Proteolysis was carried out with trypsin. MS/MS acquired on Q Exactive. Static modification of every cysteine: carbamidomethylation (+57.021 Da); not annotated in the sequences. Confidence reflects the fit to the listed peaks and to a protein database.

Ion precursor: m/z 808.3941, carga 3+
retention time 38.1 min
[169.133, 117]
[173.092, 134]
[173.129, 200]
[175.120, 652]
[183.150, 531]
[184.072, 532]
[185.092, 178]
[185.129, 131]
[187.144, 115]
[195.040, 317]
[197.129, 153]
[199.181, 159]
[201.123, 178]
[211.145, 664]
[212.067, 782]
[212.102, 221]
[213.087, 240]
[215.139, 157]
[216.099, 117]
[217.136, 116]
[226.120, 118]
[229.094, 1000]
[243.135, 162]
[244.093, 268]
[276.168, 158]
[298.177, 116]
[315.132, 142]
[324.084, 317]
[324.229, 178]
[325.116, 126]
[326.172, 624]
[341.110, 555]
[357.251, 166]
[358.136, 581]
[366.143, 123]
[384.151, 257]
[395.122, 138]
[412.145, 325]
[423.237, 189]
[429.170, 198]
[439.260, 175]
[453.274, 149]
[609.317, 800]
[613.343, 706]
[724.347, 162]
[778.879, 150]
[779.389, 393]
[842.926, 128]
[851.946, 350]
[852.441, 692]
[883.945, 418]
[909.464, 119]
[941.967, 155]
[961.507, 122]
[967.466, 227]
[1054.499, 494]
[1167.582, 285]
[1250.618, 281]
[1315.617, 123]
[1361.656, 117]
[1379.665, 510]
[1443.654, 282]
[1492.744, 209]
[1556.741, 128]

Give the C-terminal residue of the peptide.
It is arginine (R).

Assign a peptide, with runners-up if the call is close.
NNEAIDPLIEM(ox)LSDKDWFTR (confident)

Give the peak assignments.
y1 175.120
y2 276.168
y3 423.237
y4 609.317
y5 724.347
y6 852.441
y7 967.466
y8 1054.499
y9 1167.582
y11 1443.654
y12 1556.741
y12++ 778.879
y14++ 883.945
b2 229.094
b3 358.136
b4 429.170
y10-CH4SO 1250.618
y11-CH4SO 1379.665
y12-CH4SO 1492.744
y14-CH4SO++ 851.946
b2-NH3 212.067
b3-NH3 341.110
b4-NH3 412.145
int LS-CO 173.129
int PL-CO 183.150
int DP-CO 185.092
int AI 185.129
int LS 201.123
int PL 211.145
int DP 213.087
int IE-CO 215.139
int NE-CO 216.099
int IE 243.135
int NE 244.093
int NEA 315.132
int PLI 324.229
int IDP 326.172
int PLIE 453.274

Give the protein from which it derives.
HEAT repeat domain-containing protein (NITMOv2_1179, A0A0K2G9J4), residues 202 to 221.

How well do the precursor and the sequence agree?
theoretical_mz=808.3898; error=+5.4 ppm.